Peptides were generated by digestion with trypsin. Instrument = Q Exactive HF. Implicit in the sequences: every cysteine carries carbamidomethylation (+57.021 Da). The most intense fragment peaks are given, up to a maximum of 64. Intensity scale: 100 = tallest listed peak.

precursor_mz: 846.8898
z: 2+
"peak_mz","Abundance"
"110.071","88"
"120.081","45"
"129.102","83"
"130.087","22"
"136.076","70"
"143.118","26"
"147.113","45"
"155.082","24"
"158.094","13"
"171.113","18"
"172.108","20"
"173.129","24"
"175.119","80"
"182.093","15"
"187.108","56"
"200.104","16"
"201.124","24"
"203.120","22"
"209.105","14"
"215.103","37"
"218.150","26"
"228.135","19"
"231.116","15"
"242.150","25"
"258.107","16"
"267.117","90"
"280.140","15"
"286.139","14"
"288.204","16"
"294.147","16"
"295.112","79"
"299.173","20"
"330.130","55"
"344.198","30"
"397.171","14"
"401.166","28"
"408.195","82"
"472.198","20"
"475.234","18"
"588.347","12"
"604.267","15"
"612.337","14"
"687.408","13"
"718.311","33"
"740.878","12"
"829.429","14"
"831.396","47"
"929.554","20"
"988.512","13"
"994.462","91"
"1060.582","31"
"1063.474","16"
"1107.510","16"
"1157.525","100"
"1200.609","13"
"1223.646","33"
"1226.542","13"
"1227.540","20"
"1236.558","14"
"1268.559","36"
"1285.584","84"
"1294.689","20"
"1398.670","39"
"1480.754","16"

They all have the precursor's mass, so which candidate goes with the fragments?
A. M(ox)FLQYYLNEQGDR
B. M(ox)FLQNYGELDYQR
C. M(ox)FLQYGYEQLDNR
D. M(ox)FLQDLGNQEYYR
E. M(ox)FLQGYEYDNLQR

The answer is A. b and y ions with a match: 10 for A, 7 for B, 7 for C, 7 for D and 6 for E.

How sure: high, 99%
Peaks accounted for:
1157.525	y9
994.462	y8
267.117	a2
1285.584	y10
408.195	b3
175.119	y1
295.112	b2
136.076	immonium Y
831.396	y7
120.081	immonium F
1398.670	y11
1268.559	y10-NH3
718.311	y6
344.198	b3-CH4SO
242.150	internal LQ
228.135	internal LN
258.107	internal EQ
604.267	y5
158.094	y1-NH3